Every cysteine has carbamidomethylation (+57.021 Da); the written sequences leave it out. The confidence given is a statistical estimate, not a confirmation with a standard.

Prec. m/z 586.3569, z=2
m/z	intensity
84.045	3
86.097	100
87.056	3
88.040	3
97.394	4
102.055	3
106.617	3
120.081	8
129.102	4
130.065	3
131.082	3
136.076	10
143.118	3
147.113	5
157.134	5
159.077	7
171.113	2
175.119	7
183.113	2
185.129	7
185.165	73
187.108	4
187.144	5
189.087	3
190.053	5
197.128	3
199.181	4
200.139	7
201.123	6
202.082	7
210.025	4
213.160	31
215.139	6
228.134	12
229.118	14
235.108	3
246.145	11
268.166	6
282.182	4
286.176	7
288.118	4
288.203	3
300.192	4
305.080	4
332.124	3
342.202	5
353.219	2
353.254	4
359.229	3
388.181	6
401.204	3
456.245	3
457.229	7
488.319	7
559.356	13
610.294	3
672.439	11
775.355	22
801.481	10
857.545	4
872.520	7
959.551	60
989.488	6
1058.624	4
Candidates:
- IVSAELATVLR	very high
Precursor error: +1.7 ppm
Intensity explained: 67%
Backbone bonds with an ion: 9 of 10
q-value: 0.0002
Protein match: Arsenite methyltransferase (PLOB_00002966, A0ABN8N5T0)
Position in protein: 300-310
Species: Porites lobata
Neutral mass: 1170.699 Da
Residues whose order the peaks leave open: T8-V9
Explained peaks: immonium E-H2O at 84.045, immonium L/I at 86.097, immonium E at 102.055, internal SA-CO at 131.082, internal LA-CO at 157.134, internal SA at 159.077, y1 at 175.119, internal TV-H2O at 183.113, internal LA at 185.129, a2 at 185.165, internal VS at 187.108, internal TV at 201.123, b2 at 213.160, internal LAT-H2O at 268.166, b3-H2O at 282.182, internal LAT at 286.176, internal SAE at 288.118, y2 at 288.203, b3 at 300.192, b4-H2O at 353.219, internal SAEL at 401.204, y4 at 488.319, y5 at 559.356, y6 at 672.439, y7 at 801.481, y8 at 872.520, y9 at 959.551, y10 at 1058.624

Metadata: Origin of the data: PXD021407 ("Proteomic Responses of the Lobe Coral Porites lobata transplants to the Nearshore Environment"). Sample organism: Porites lobata. Proteins were cut into peptides with trypsin. Fragmentation was carried out by HCD, with Q Exactive as the instrument.